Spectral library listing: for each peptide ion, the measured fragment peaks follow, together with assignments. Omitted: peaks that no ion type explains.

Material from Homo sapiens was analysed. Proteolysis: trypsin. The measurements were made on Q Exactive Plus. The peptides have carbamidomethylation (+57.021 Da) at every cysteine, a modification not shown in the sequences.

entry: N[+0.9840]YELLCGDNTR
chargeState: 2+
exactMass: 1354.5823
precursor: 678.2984
peaks:
- mz: 133.043
  intensity: 28
  ion: "imm C(cam)"
- mz: 175.119
  intensity: 102
  ion: "y1"
- mz: 215.138
  intensity: 84
  ion: "internal EL-CO"
- mz: 225.124
  intensity: 16
  ion: "internal EL-H2O"
- mz: 243.133
  intensity: 68
  ion: "internal EL"
- mz: 251.102
  intensity: 1000
  ion: "a2"
- mz: 276.166
  intensity: 34
  ion: "y2"
- mz: 279.097
  intensity: 398
  ion: "b2"
- mz: 293.112
  intensity: 37
  ion: "internal YE"
- mz: 380.142
  intensity: 32
  ion: "a3"
- mz: 390.208
  intensity: 296
  ion: "y3"
- mz: 408.140
  intensity: 343
  ion: "b3"
- mz: 521.223
  intensity: 104
  ion: "b4"
- mz: 562.257
  intensity: 372
  ion: "y5"
- mz: 705.257
  intensity: 98
  ion: "y6-NH3"
- mz: 722.286
  intensity: 977
  ion: "y6"
- mz: 835.371
  intensity: 803
  ion: "y7"
- mz: 948.454
  intensity: 432
  ion: "y8"
- mz: 1077.499
  intensity: 201
  ion: "y9"
Confidence: near certain, 98%